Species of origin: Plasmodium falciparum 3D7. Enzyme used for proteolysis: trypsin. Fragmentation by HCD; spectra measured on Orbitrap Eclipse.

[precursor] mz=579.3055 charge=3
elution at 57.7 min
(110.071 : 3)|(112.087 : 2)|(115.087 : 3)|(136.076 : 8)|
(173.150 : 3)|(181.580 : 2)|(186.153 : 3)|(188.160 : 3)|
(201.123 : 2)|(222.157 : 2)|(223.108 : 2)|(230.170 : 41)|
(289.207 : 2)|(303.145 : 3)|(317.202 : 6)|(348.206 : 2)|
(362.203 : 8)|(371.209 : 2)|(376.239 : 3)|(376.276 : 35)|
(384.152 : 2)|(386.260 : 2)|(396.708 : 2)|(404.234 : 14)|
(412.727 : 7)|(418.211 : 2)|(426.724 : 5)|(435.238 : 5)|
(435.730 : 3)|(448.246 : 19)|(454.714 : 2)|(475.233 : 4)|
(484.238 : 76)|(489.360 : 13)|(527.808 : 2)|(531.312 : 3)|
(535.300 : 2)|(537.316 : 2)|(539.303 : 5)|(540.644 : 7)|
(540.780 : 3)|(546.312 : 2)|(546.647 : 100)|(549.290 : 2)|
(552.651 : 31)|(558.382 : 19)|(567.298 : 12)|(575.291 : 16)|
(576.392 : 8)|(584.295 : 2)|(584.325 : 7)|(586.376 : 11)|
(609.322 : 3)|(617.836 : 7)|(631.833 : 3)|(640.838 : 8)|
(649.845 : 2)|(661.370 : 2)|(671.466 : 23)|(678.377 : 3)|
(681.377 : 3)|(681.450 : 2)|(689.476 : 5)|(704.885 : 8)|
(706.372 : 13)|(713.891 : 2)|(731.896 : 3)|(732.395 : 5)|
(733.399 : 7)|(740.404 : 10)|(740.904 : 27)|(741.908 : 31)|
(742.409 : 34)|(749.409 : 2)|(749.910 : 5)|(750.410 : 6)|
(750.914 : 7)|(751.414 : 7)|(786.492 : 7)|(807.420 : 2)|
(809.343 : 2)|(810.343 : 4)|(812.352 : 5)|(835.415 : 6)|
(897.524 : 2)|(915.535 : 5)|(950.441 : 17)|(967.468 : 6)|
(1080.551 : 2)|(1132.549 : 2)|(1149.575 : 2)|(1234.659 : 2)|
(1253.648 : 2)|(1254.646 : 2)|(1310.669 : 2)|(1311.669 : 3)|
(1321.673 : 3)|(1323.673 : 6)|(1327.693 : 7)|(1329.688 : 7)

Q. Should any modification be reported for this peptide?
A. Yes, namely a TMT 6/10/11-plex tag on the N-terminus, phosphorylation on S8 and a TMT 6/10/11-plex tag on K10.

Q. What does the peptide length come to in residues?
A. Residue count: 10.

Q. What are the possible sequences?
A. (+229.16)-SSYREDIS(+79.97)IK(+229.16) (prob. 0.99)

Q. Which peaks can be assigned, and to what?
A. y1 at 376.28; y2 at 489.36; b1 at 317.20; b2 at 404.23; b3 at 567.30; b4 2+ at 362.20; b5 2+ at 426.72; b6 at 967.47; b6 2+ at 484.24; b7 at 1080.55; b7 2+ at 540.78; y3-H3PO4 at 558.38; y4-H3PO4 at 671.47; y5-H3PO4 at 786.49; y6-H3PO4 at 915.54; y9-H3PO4 2+ at 661.37; b3-H2O at 549.29; b4-NH3 at 706.37; b5-NH3 at 835.42; b5-NH3 2+ at 418.21; b6-NH3 at 950.44; b6-H2O 2+ at 475.23; b8-H3PO4 at 1149.58; b8-H3PO4 2+ at 575.29; b9-H3PO4 2+ at 631.83; a1 at 289.21; a2 at 376.24; a3 at 539.30; precursor-H3PO4 3+ at 546.65; immonium R-NH3 at 112.09; immonium Y at 136.08; tag ion at 230.17